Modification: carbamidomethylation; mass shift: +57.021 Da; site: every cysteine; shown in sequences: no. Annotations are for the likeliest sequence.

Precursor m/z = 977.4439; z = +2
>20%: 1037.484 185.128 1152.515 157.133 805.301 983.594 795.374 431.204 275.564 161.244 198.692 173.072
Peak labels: y9 at 1037.484; y10 +D at 1152.515; b2 +AI at 185.128; a2 at 157.133
Call: AITCENLDSLEM[+15.9949]GEEVK, tentative
Neutral mass: 1952.873 Da

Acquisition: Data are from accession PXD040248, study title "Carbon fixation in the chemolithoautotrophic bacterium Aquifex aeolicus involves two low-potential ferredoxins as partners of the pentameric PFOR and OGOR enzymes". The sample is from Aquifex aeolicus. Sample details: strain: VF5; material: cells; medium: SME mineral medium with thiosulfate under H2/CO2; time: late exponential phase; extract: total protein extract (5% SDS), S-Trap digestion. Peptides were produced with trypsin as the protease. Acquisition: HCD on Q Exactive.